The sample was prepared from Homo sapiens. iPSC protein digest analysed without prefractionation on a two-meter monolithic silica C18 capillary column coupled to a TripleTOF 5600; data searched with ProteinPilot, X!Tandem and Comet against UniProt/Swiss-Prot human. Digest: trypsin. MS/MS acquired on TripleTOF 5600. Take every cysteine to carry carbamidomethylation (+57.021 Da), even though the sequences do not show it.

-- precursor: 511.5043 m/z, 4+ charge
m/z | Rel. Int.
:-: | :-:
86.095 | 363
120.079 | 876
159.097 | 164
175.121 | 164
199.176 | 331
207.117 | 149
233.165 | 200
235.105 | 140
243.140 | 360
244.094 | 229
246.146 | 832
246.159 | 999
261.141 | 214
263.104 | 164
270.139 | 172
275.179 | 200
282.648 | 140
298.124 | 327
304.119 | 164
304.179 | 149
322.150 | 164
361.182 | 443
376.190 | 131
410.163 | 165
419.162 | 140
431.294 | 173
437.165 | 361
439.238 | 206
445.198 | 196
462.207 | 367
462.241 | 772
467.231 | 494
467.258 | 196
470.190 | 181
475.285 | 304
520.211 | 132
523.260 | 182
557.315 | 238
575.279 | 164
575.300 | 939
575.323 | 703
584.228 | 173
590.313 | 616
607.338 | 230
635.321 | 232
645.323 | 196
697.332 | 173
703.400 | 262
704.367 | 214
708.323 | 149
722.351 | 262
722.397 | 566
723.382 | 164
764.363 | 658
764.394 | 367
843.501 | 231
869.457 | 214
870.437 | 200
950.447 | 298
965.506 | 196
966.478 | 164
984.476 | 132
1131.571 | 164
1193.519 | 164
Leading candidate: RFYPAEWQDFLDSLQK
Conf.: 99%
Formula: C96H135N23O27
Share of listed intensity explained: 26%
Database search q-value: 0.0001
Source protein: Nucleolar protein 16 (NOP16, Q9Y3C1)
Measured neutral mass: 2041.988 Da
What each peak is: 86.095: imm(L/I) | 120.079: imm(F) | 282.648: b_4^2+ | 304.179: b_2 | 439.238: a_3 | 467.231: b_3 | 475.285: y_4 | 590.313: y_5 | 635.321: b_5 | 703.400: y_6 | 764.363: b_6 | 950.447: b_7 | 965.506: y_8 | 1193.519: b_9